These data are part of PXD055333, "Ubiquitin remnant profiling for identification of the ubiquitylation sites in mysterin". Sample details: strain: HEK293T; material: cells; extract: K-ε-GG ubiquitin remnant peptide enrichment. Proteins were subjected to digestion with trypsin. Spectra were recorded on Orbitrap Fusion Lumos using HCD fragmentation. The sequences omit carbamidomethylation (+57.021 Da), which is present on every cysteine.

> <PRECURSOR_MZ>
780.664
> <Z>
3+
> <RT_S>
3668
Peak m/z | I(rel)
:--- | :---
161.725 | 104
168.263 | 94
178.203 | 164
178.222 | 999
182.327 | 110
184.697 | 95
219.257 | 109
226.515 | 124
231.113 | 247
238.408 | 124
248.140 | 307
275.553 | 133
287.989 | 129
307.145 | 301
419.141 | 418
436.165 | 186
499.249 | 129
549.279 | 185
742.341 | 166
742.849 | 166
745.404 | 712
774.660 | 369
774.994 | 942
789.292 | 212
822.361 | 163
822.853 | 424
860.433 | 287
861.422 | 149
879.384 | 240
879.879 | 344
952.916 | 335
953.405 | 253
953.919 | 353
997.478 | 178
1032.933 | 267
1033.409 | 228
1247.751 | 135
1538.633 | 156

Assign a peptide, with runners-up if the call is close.
QFCFNCGENWHDPVK[GG]CK
Estimated confidence: 98%
Other contenders: none

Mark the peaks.
248.140,a2
307.145,y2
419.141,b3-NH3
436.165,b3
499.249,y7++
549.279,y3
742.341,y11++
742.849,y11++ M+1
745.404,y5
774.660,prec-H2O+++
774.994,prec-NH3+++
789.292,b12-H2O++
822.361,y12++
860.433,y6
879.384,y13++
879.879,y13++ M+1
952.916,y14++
997.478,y7
1032.933,y15++

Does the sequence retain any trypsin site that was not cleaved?
No, none.

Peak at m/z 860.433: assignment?
m/z 860.433 represents y6, namely the last 6 residues (DPVKCK), charge 1+.

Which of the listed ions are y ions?
y2, y3, y5, y6, y7, y11, y12, y13, y14 and y15.

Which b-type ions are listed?
b3.